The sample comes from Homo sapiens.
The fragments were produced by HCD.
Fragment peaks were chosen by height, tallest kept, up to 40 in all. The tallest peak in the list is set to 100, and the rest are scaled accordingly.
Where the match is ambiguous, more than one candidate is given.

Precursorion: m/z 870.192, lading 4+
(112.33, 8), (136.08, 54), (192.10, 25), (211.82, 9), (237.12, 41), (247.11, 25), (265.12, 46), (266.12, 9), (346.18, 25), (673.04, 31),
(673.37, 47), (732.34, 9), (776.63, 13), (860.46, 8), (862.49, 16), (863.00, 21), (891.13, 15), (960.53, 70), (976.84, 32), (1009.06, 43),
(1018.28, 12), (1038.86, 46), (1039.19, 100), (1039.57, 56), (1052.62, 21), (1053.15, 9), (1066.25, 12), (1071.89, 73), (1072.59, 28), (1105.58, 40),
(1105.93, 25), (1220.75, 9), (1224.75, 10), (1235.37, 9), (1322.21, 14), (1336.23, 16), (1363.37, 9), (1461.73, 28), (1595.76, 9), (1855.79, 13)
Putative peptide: YTVSVSAVHDEGESPPVTAQETTRPVPAPTNLK
Assignment confidence: 60%
Other candidates: none
What each peak is: Imm-Y 136.08, a2 237.12, b2-H2O 247.11, b2 265.12, b3-H2O 346.18, y19^3 673.04, y19^3 isotope 673.37, y25^3 891.13, y18^2 960.53, y28^3 976.84, y19^2 1009.06, y30^3 1038.86, y30^3 isotope 1039.19, y31^3 1071.89, y32^3 1105.58